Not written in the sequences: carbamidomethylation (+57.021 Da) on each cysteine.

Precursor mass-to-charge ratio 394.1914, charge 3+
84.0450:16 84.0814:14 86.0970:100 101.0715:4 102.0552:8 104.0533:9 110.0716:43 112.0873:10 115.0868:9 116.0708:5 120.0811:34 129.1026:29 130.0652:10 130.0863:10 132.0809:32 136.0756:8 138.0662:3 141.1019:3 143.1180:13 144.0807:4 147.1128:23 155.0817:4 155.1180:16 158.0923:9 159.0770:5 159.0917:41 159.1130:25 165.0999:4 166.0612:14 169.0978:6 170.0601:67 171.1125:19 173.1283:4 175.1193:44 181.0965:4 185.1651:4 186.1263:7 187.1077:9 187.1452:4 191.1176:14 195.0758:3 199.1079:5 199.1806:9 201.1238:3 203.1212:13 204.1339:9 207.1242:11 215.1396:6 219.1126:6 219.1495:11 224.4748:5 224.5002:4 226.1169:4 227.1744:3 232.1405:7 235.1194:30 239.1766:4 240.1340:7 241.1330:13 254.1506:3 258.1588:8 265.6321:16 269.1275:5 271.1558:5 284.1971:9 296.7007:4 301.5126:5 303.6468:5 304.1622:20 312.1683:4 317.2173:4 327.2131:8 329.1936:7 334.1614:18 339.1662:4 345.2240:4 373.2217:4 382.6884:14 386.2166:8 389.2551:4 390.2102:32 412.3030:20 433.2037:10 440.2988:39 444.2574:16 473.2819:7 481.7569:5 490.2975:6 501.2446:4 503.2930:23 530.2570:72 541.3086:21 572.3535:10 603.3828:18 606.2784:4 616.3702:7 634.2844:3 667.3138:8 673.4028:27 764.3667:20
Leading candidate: WVMPHPEER
Conf.: secure
Formula: C53H77N15O14S | Theoretical neutral mass: 1179.5495 Da | Matched intensity: 27% | Neutral mass: 1179.552 Da | Residues the ladder does not order: W1-M3
Peak labels:
ion	m/z
E-18 immonium	84.0450
E immonium	102.0552
M immonium	104.0533
H immonium	110.0716
R-17 immonium	112.0873
y1-17	158.0923
W immonium	159.0917
y1	175.1193
a2	258.1588
y4(2+)	265.6321
y2	304.1622
y5(2+)	334.1614
y6(2+)	382.6884
y3	433.2037
y4	530.2570
y5	667.3138
y6	764.3667

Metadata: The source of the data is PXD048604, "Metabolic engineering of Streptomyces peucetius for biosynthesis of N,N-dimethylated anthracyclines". Species sampled: Streptomyces peucetius subsp. caesius. Protein cleavage by trypsin. Precursors were fragmented using HCD; instrument: Q Exactive HF.